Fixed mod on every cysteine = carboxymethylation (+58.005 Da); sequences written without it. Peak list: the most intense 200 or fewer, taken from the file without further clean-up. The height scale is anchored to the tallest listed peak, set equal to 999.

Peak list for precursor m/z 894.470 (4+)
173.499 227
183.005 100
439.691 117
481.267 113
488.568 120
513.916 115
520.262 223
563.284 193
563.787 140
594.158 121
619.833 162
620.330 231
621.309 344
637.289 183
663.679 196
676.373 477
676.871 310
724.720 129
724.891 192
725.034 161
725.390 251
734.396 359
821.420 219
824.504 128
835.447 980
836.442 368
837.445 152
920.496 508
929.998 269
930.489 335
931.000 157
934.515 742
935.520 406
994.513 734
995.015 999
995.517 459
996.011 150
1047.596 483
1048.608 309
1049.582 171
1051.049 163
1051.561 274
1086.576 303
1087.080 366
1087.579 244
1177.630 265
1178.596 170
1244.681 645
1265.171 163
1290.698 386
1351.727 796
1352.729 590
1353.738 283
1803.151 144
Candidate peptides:
1. SGNTFRPEVHLLPPPSEELALNELVTLTCLAR | 0.90
Modified residues: only the fixed ones
Intensity explained: 70%
Precursor neutral mass: 3573.851 Da
Stretches of unproven order: S1-H10, P14-E17, N22-E23, C29-R32
Fragment assignments: 520.26 = y4, 563.28 = b10(2+), 563.79 = b10(2+) 13C, 619.83 = b11(2+), 620.33 = b17(3+), 621.31 = y5, 637.29 = int. PPPSEE, 676.37 = b12(2+), 676.87 = b12(2+) 13C, 724.72 = b20(3+), 724.89 = b13(2+), 725.39 = b13(2+) 13C, 734.40 = y6, 835.45 = y7, 930.00 = b17(2+), 934.52 = y8, 935.52 = y8 13C, 994.51 = b18(2+), 995.02 = b18(2+) 13C, 995.52 = b18(2+) 13C2, 996.01 = b18(2+) 13C3, 1047.60 = y9, 1048.61 = y9 13C, 1051.05 = b19(2+), 1086.58 = b20(2+), 1087.08 = b20(2+) 13C, 1087.58 = b20(2+) 13C2, 1290.70 = y11, 1351.73 = b12, 1352.73 = b12 13C, 1353.74 = b12 13C2

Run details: Digestion enzyme: trypsin. What were the spectra measured on? Orbitrap Fusion.